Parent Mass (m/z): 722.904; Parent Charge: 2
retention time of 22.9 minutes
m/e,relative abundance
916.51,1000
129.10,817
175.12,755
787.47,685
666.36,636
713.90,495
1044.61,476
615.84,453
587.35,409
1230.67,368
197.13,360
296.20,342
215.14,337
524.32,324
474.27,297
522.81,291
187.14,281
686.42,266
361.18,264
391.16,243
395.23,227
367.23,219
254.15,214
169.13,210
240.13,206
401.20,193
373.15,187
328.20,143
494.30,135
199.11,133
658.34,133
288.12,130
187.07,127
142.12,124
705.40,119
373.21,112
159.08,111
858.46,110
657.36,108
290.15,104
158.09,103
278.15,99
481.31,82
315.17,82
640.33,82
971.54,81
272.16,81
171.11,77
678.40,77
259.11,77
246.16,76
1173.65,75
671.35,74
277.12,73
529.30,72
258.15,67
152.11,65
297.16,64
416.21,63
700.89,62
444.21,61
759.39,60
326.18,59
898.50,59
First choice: LTGEKETVLLADR
Certainty: 99%
Elemental formula: C62H109N17O22; Calculated monoisotopic mass: 1443.7933 Da; Bonds covered: 12 of 12; Measured neutral mass: 1443.793 Da
Identified fragments:
175.12	y1
290.15	y2
361.18	y3
474.27	y4
587.35	y5
686.42	y6
787.47	y7
916.51	y8
1044.61	y9
522.81	y9(2+)
1173.65	y10
1230.67	y11
615.84	y11(2+)
666.36	y12(2+)
215.14	b2
272.16	b3
401.20	b4
529.30	b5
658.34	b6
759.39	b7
858.46	b8
971.54	b9
158.09	y1-NH3
898.50	y8-H2O
657.36	y12-H2O(2+)
197.13	b2-H2O
254.15	b3-H2O
640.33	b6-H2O
187.14	a2
373.21	a4
713.90	p-H2O(2+)
159.08	TG internal
187.07	GE internal
240.13	EK-H2O internal
258.15	EK internal
288.12	TGE internal
297.16	GEK-H2O internal
315.17	GEK internal
416.21	TGEK internal
444.21	GEKE internal

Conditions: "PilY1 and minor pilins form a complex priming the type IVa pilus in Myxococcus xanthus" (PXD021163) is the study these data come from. The sample was obtained from Myxococcus xanthus DK 1622. The enzyme used for digestion was trypsin. Data acquired on Q Exactive.